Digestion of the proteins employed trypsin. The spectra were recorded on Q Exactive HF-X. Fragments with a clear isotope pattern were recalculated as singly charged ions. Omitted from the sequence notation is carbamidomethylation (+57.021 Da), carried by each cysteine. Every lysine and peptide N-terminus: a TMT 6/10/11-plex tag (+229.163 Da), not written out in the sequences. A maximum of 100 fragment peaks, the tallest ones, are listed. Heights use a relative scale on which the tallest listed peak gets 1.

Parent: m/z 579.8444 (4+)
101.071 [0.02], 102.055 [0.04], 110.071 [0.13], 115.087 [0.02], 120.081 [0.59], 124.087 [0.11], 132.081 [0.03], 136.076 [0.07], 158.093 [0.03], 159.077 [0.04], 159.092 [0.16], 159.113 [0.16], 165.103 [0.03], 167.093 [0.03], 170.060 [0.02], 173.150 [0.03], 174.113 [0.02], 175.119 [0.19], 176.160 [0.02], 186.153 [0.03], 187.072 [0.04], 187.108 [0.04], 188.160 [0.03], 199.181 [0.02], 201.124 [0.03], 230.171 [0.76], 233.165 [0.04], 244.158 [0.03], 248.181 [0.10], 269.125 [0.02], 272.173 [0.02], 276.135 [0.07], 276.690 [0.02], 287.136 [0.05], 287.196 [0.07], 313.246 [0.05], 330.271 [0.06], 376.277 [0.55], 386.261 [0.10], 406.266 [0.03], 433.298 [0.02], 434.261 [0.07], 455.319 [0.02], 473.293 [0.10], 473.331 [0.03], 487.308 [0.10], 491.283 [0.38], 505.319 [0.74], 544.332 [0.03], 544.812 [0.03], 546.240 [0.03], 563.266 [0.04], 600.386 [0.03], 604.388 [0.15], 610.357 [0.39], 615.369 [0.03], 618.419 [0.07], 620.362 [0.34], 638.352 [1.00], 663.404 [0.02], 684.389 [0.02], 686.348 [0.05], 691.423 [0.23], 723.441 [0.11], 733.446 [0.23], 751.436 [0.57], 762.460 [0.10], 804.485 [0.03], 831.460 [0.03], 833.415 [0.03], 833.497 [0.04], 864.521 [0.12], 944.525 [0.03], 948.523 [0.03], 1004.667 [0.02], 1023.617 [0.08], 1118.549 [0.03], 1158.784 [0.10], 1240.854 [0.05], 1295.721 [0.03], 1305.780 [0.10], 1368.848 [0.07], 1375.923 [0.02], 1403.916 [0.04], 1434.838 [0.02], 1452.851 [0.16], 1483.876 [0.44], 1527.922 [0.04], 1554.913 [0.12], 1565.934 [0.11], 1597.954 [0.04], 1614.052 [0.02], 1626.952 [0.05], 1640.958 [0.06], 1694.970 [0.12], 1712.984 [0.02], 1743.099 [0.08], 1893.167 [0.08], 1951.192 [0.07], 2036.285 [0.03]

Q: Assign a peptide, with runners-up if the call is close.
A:
#1 GFGFILFKDAASVEK [very high]

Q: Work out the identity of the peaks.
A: 376.277 y1, 505.319 y2, 604.388 y3, 691.423 y4, 762.460 y5, 833.497 y6, 948.523 y7, 1305.780 y8, 1452.851 y9, 1565.934 y10, 434.261 b2, 491.283 b3, 638.352 b4, 751.436 b5, 864.521 b6, 1368.848 b8, 1483.876 b9, 1554.913 b10, 1712.984 b12, 487.308 y2-H2O, 244.158 y2-H2O++, 1434.838 y9-H2O, 1694.970 b12-H2O, 406.266 a2, 610.357 a4, 723.441 a5, 159.077 internal AS, 159.113 internal SV-CO, 187.072 internal DA, 187.108 internal SV, 473.293 internal KD, 544.332 internal KDA, 615.369 internal KDAA, 618.419 internal LFK, 620.362 internal FKD, 733.446 internal LFKD, 102.055 immonium E, 120.081 immonium F, 230.171 whole tag

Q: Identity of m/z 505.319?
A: The signal at m/z 505.319 corresponds to y2, namely the last 2 residues (EK), charge 1+.

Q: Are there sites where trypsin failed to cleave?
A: Total missed: 1 (after K8).

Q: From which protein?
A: Heterogeneous nuclear ribonucleoprotein A/B (HNRNPAB, Q99729), residues 111 to 125.

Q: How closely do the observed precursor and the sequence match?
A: The deviation from the calculated m/z of 579.8447 is -0.6 ppm.